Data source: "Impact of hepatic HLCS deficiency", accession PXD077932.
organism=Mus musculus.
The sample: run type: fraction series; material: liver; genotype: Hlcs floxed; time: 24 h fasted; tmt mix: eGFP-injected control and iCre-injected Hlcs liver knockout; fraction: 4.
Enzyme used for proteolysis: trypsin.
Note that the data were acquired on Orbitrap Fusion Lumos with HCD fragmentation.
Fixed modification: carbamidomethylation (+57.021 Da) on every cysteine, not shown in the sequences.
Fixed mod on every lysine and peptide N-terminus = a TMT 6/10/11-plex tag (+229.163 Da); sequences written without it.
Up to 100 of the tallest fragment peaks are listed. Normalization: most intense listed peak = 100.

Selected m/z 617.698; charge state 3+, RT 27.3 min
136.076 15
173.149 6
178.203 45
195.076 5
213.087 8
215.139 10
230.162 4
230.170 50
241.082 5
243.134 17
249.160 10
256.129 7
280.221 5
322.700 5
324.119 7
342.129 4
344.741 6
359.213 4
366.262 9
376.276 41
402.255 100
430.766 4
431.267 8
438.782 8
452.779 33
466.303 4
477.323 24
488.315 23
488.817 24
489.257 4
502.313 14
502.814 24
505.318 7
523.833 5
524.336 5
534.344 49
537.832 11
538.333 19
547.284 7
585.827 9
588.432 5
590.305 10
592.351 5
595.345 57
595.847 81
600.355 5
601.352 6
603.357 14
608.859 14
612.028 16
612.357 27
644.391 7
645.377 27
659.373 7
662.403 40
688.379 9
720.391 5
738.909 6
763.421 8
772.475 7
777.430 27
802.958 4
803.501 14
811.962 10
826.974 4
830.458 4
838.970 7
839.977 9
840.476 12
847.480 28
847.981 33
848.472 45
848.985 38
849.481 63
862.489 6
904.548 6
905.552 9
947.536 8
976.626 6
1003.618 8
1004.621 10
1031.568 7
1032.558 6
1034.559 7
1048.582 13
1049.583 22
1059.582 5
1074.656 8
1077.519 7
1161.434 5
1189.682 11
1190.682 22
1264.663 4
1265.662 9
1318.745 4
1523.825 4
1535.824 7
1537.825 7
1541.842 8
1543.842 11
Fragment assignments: 230.162 [y(2)-H2O++] | 230.170 [tag ion] | 322.700 [y(4)-H2O++] | 344.741 [b(2)++] | 376.276 [y(1)] | 402.255 [b(3)++] | 452.779 [b(4)++] | 477.323 [y(2)] | 502.313 [b(5)++] | 534.344 [y(3)] | 537.832 [b(6)++] | 595.345 [b(7)++] | 595.847 [b(7)++ isotope] | 612.028 [prec-NH3+++] | 612.357 [prec-NH3+++ isotope] | 644.391 [y(4)-H2O] | 645.377 [y(4)-NH3] | 659.373 [b(8)++] | 662.403 [y(4)] | 777.430 [y(5)] | 803.501 [b(3)] | 830.458 [y(6)-H2O] | 848.472 [y(6)] | 904.548 [b(4)] | 947.536 [y(7)] | 1003.618 [b(5)] | 1048.582 [y(8)] | 1074.656 [b(6)] | 1189.682 [b(7)] | 1264.663 [y(10)]
Candidate sequences:
* KTDTVAN[+0.9840]QGTK, very high, 99%
PTMs: deamidation on N7 | Calculated monoisotopic mass: 1850.0718 Da | Share of listed intensity explained: 49% | Cleavages seen: 10 of 10 | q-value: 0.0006 | Protein: Ribosome-binding protein 1 (Rrbp1, Q99PL5) | Location: 742-752 | Observed mass: 1850.072 Da